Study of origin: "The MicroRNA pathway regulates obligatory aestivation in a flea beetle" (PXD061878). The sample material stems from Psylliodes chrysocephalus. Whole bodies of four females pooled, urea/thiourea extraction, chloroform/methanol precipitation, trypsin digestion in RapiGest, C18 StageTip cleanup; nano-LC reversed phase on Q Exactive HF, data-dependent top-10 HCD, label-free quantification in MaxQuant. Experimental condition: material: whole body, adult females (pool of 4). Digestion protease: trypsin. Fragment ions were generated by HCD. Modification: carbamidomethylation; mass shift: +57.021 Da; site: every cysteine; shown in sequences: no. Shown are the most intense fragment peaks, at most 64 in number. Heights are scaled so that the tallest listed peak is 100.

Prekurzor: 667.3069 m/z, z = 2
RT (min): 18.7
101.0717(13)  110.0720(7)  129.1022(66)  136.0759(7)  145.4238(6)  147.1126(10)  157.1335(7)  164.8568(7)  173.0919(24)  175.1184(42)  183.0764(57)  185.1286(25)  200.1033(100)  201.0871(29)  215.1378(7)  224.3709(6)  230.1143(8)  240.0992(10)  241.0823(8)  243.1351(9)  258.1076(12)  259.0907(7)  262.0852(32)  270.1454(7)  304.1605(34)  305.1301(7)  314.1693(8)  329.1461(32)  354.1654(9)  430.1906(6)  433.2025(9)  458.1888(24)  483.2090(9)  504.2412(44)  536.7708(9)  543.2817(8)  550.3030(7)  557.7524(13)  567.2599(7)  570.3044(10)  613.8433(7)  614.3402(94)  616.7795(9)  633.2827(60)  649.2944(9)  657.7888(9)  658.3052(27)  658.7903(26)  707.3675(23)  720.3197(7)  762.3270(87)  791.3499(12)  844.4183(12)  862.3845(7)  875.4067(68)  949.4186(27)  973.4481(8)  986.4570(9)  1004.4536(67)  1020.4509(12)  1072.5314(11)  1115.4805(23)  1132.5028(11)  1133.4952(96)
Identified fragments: 175.1184 = y1 +R; 570.3044 = y4 +TFF; 707.3675 = y5 +H; 844.4183 = y6 +H; 973.4481 = y7 +E; 1072.5314 = y8 +V; 536.7708 = y8++; 616.7795 = y9++ +C; 262.0852 = b2 +TC; 305.1301 = b5-H2O++; 658.3052 = precursor-H2O++; 658.7903 = precursor-NH3++; 110.0720 = immonium H
Possible sequences:
1. TCVEHHTFFR, 99%
Chemical formula: C59H84N18O16S
Theoretical neutral mass: 1332.6033 Da
Precursor mass error: -3.1 ppm
Intensity explained: 15%
Bond coverage: 7 of 9
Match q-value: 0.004
Order taken from the database: T7-F9